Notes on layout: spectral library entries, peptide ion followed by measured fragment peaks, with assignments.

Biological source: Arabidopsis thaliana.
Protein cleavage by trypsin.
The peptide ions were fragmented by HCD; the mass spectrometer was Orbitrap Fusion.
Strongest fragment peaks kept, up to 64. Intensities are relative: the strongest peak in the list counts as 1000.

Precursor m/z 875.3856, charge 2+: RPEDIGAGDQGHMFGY
<peaks>
mz=108.3523 int=26
mz=110.0710 int=527 (imm. H)
mz=114.0319 int=28
mz=117.4472 int=28
mz=118.0649 int=27
mz=136.0755 int=43 (imm. Y)
mz=147.1138 int=41
mz=152.6114 int=30
mz=157.5809 int=33
mz=162.7861 int=33
mz=167.0924 int=123
mz=181.6370 int=147
mz=222.6472 int=35
mz=251.1212 int=55 (internal-MF-CO)
mz=254.1594 int=58 (b2)
mz=269.1083 int=44 (internal-HM)
mz=271.8308 int=39
mz=279.1147 int=45 (internal-MF)
mz=293.7808 int=39
mz=383.2026 int=57 (b3)
mz=498.2326 int=206 (b4)
mz=548.7535 int=59 (b11^2+)
mz=593.3505 int=112
mz=594.2823 int=73 (b5-NH3)
mz=594.7751 int=129
mz=603.2877 int=842
mz=603.3873 int=61
mz=608.2881 int=48 (b12-H2O^2+)
mz=608.7718 int=82 (b12-NH3^2+)
mz=611.3135 int=67 (b5)
mz=617.1685 int=65
mz=617.2851 int=1000 (b12^2+)
mz=668.8077 int=172
mz=673.7979 int=60 (b13-H2O^2+)
mz=682.8056 int=265 (b13^2+)
mz=739.3768 int=98 (b7)
mz=742.3378 int=83
mz=756.3430 int=160 (b14^2+)
mz=784.8503 int=59 (b15^2+)
mz=911.4226 int=353 (b9)
mz=997.3334 int=41
mz=1039.4828 int=212 (b10)
mz=1068.5121 int=120 (a11)
mz=1078.5010 int=99 (b11-H2O)
mz=1096.5023 int=795 (b11)
mz=1233.5713 int=127 (b12)
</peaks>
Match probability: 0.99

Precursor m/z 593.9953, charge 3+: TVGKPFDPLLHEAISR
<peaks>
mz=110.0705 int=184 (imm. H)
mz=115.7261 int=73
mz=116.9789 int=57
mz=122.6143 int=59
mz=129.1018 int=679
mz=131.6187 int=54
mz=169.0967 int=91
mz=173.1281 int=853 (a2)
mz=177.4062 int=91
mz=181.6255 int=272
mz=183.1489 int=194 (internal-PL-CO)
mz=186.1233 int=1000 (internal-GK)
mz=198.8732 int=87
mz=201.1245 int=177 (b2)
mz=211.1437 int=141 (internal-PL)
mz=217.1327 int=154
mz=356.6891 int=330 (y6^2+)
mz=360.1546 int=346 (internal-PFD)
mz=413.2342 int=174 (y7^2+)
mz=446.2722 int=260 (y4)
mz=518.3001 int=671 (y9^2+)
mz=546.2716 int=114
mz=575.3157 int=444 (y5)
mz=575.8090 int=160 (y10^2+)
mz=649.3397 int=109 (y11^2+)
mz=697.8735 int=642 (y12^2+)
mz=698.3776 int=974 (y12^2+ iso1)
mz=712.3730 int=561 (y6)
mz=746.3975 int=172
mz=790.4340 int=141 (y14^2+)
mz=790.9314 int=204 (y14^2+ iso1)
mz=825.4567 int=428 (y7)
mz=1035.5997 int=453 (y9)
</peaks>
Match probability: 0.99